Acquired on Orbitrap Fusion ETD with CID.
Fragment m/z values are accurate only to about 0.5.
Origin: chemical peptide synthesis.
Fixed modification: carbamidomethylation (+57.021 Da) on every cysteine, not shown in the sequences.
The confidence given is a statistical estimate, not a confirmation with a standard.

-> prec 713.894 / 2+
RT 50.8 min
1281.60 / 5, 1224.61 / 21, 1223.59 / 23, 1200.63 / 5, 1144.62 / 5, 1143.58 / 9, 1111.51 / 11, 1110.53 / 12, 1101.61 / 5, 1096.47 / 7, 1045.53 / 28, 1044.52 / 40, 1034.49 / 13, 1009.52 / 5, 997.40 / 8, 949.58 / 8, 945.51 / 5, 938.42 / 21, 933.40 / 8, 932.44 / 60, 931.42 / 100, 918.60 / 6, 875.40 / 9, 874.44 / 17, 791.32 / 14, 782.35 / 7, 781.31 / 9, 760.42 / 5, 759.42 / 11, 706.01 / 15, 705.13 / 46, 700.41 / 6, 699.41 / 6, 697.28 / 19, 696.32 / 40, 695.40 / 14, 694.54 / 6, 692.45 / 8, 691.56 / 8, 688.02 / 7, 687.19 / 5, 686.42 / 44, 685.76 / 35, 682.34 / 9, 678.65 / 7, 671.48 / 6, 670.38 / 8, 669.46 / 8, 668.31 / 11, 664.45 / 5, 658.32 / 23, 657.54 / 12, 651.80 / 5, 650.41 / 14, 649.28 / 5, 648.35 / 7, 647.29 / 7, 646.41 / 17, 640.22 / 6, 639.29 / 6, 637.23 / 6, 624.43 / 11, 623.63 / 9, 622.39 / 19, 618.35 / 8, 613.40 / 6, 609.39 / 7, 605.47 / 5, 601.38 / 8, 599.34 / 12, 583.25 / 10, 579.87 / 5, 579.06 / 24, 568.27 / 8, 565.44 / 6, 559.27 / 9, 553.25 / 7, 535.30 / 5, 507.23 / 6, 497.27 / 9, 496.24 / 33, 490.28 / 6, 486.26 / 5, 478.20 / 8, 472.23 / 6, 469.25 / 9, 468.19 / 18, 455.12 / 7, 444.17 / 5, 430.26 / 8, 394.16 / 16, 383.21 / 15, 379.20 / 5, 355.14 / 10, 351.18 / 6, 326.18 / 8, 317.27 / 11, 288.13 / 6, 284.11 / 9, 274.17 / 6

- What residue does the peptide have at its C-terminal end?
  Lysine [K].

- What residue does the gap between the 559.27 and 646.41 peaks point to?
  The gap comes to 87.14. The residue that fits is serine (S), residue mass 87.03.

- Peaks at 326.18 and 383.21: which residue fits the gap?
  They sit 57.03 apart, and that matches glycine (G) (residue mass 57.02).

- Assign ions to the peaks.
  317.27 y3 | 326.18 b3 | 355.14 a4 | 383.21 b4 | 430.26 y4 | 468.19 a5 | 478.20 b5-H2O | 496.24 b5 | 497.27 b5+i | 535.30 b6-H2O | 553.25 b6 | 559.27 y5 | 646.41 y6 | 647.29 y6+i | 668.31 b7 | 705.13 precursor-H2O²⁺ | 759.42 y7 | 760.42 y7+i | 781.31 b8 | 874.44 y8 | 875.40 y8+i | 931.42 y9 | 932.44 y9+i | 997.40 b10 | 1044.52 y10 | 1045.53 y10+i | 1101.61 y11 | 1110.53 b11 | 1200.63 y12 | 1223.59 b12 | 1224.61 b12+i

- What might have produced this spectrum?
    PEVGLGDLSEIIGK, almost certain

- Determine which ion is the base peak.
  m/z: 931.42 | Ion: y9 | Description: the last 9 residues (GDLSEIIGK), charge 1+

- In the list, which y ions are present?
  y3, y4, y5, y6, y7, y8, y9, y10, y11 and y12.